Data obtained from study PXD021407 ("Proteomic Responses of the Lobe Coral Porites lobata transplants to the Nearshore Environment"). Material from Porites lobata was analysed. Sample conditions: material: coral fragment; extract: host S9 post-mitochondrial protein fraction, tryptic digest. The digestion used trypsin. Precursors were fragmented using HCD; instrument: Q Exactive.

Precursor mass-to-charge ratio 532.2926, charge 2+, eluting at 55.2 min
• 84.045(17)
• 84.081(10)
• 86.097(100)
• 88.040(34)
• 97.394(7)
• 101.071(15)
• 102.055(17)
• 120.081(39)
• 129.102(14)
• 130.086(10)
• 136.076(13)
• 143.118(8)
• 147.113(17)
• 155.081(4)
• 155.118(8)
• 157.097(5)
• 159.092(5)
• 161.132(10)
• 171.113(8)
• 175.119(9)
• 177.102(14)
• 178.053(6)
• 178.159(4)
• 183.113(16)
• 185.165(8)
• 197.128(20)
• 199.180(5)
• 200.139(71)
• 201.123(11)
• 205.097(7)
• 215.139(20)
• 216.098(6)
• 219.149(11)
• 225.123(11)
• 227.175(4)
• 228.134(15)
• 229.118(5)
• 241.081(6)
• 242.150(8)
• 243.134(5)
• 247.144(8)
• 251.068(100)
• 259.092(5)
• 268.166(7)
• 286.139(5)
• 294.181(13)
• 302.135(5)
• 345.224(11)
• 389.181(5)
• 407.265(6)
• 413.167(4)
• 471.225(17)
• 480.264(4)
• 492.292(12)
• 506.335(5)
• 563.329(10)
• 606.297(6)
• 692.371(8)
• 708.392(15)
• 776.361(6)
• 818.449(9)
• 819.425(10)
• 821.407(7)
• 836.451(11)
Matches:
#1 NLQSDVLFK, 95%
Elemental formula: C48H78N12O15 | Theoretical neutral mass: 1062.5710 Da | Mass error: -0.3 ppm | Explained intensity: 46% | Neutral mass: 1062.571 Da | Peptide ends: one end was not made by the enzyme | Order taken from the database: N1-L2, S4-D5
Fragment matches:
• 84.045(17) (imm. Q-NH3)
• 84.081(10) (imm. K-NH3)
• 86.097(100) (imm. L/I)
• 88.040(34) (imm. D)
• 97.394(7) (?)
• 101.071(15) (imm. Q)
• 102.055(17) (?)
• 120.081(39) (imm. F)
• 129.102(14) (y1-H2O)
• 130.086(10) (y1-NH3)
• 136.076(13) (?)
• 143.118(8) (?)
• 147.113(17) (y1)
• 155.081(4) (?)
• 155.118(8) (?)
• 157.097(5) (?)
• 159.092(5) (?)
• 161.132(10) (?)
• 171.113(8) (?)
• 175.119(9) (?)
• 177.102(14) (?)
• 178.053(6) (?)
• 178.159(4) (?)
• 183.113(16) (?)
• 185.165(8) (?)
• 197.128(20) (?)
• 199.180(5) (?)
• 200.139(71) (a2)
• 201.123(11) (?)
• 205.097(7) (?)
• 215.139(20) (?)
• 216.098(6) (?)
• 219.149(11) (?)
• 225.123(11) (?)
• 227.175(4) (?)
• 228.134(15) (b2)
• 229.118(5) (?)
• 241.081(6) (?)
• 242.150(8) (?)
• 243.134(5) (?)
• 247.144(8) (?)
• 251.068(100) (?)
• 259.092(5) (?)
• 268.166(7) (?)
• 286.139(5) (?)
• 294.181(13) (y2)
• 302.135(5) (int SDV)
• 345.224(11) (?)
• 389.181(5) (?)
• 407.265(6) (y3)
• 413.167(4) (?)
• 471.225(17) (?)
• 480.264(4) (?)
• 492.292(12) (?)
• 506.335(5) (y4)
• 563.329(10) (?)
• 606.297(6) (?)
• 692.371(8) (?)
• 708.392(15) (y6)
• 776.361(6) (?)
• 818.449(9) (?)
• 819.425(10) (y7-NH3)
• 821.407(7) (?)
• 836.451(11) (y7)